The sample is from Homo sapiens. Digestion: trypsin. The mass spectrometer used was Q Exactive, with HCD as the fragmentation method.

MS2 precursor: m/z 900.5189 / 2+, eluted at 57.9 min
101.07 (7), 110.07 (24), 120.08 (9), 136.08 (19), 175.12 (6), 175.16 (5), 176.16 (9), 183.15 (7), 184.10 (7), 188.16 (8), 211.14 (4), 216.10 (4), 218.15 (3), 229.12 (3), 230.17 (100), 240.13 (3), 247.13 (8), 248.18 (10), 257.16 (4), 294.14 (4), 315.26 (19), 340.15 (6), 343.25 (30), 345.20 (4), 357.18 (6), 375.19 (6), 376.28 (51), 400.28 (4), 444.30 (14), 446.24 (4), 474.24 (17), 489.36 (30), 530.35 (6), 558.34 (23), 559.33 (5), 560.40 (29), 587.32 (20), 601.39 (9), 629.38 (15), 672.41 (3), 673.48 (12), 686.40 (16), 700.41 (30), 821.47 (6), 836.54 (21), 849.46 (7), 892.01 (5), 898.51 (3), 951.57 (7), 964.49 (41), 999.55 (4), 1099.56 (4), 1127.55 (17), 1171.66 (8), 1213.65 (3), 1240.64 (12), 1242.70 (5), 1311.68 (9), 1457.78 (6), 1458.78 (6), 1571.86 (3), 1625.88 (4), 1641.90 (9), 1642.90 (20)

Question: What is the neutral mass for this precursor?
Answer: It comes to 1799.023 Da, via (m/z − 1.00728) × 2.

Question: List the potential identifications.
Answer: [TMT6plex]-LTNAGYDYLALK[TMT6plex]
Probability: 99%

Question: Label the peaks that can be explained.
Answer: y1 (376.28); y2 (489.36); y3 (560.40); y4 (673.48); y5 (836.54); y6 (951.57); y8 (1171.66); y9 (1242.70); y11 (1457.78); b1 (343.25); b2 (444.30); b3 (558.34); b4 (629.38); b5 (686.40); b6 (849.46); b7 (964.49); b8 (1127.55); b9 (1240.64); b10 (1311.68); a1 (315.26); a3 (530.35); a4 (601.39); a6 (821.47); a8 (1099.56); precursor-NH3(2+) (892.01); TN internal (216.10); imm(Y) (136.08); whole tag (230.17); y11 isotope (1458.78)

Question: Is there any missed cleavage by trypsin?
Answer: None were missed.

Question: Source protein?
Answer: Serine/threonine-protein kinase RIO2 (RIOK2, Q9BVS4), residues 75 to 86.